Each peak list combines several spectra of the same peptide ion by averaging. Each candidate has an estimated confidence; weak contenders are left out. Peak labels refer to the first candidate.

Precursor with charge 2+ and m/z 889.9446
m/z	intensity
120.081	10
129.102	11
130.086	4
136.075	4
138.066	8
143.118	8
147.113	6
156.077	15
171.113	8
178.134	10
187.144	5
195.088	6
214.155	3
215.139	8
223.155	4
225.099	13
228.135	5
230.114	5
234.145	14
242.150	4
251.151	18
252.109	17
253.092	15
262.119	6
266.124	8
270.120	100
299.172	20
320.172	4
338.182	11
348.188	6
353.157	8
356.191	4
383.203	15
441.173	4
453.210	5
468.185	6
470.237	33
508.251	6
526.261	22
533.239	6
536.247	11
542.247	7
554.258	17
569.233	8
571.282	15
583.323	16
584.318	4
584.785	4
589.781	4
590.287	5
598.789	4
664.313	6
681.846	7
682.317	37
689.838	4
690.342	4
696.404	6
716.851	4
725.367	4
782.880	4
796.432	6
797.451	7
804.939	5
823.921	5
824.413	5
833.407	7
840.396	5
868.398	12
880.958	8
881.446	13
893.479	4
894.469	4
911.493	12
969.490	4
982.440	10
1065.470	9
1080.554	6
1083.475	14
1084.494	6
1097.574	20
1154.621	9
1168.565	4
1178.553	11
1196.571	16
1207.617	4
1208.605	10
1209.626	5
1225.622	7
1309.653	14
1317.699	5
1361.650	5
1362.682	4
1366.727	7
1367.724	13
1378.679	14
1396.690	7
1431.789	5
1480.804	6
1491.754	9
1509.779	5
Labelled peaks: 270.120 = y2 +HN, 383.203 = y3 +L, 470.237 = y4 +S, 583.323 = y5 +L, 696.404 = y6 +L, 797.451 = y7 +T, 911.493 = y8 +N, 1097.574 = y9 +W, 1225.622 = y10 +Q, 1362.682 = y11 +H, 681.846 = y11^2, 725.367 = y12^2 +S, 782.880 = y13^2 +D, 833.407 = y14^2 +T, 215.139 = b2 +IT, 554.258 = b5 +DSH, 682.317 = b6 +Q, 868.398 = b7 +W, 982.440 = b8 +N, 1083.475 = b9 +T, 542.247 = b9^2, 1196.571 = b10 +L, 598.789 = b10^2, 1309.653 = b11 +L, 1396.690 = b12 +S, 1509.779 = b13 +L, 823.921 = b14^2 +H, 252.109 = y2-H2O, 253.092 = y2-NH3, 453.210 = y4-NH3, 893.479 = y8-H2O, 894.469 = y8-NH3, 1080.554 = y9-NH3, 1207.617 = y10-H2O, 1208.605 = y10-NH3, 716.851 = y12-NH3^2, 536.247 = b5-H2O, 664.313 = b6-H2O, 1065.470 = b9-H2O, 533.239 = b9-H2O^2, 1178.553 = b10-H2O, 589.781 = b10-H2O^2, 1378.679 = b12-H2O, 689.838 = b12-H2O^2, 690.342 = b12-NH3^2, 1491.754 = b13-H2O, 187.144 = a2, 526.261 = a5, 840.396 = a7, 1168.565 = a10, 223.155 = int LH-CO, 225.099 = int SH, 251.151 = int LH, 266.124 = int HQ, 320.172 = int SLH-H2O, 338.182 = int SLH, 353.157 = int SHQ, 441.173 = int TDSH, 468.185 = int DSHQ, 584.318 = y5 M+1, 590.287 = b10-H2O^2 M+1, 824.413 = b14^2 M+1, 1084.494 = b9 M+1, 1209.626 = y10-NH3 M+1
Top hit: ITDSHQWNTLLSLHN
Confidence: 99%
Other possibilities: none in contention
Modifications: none
Theoretical neutral mass: 1777.8747 Da
Intensity explained: 71%
Bonds covered: 14 of 14
Species: Escherichia coli

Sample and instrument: Taxon: Escherichia coli. Fragment ions were generated by HCD.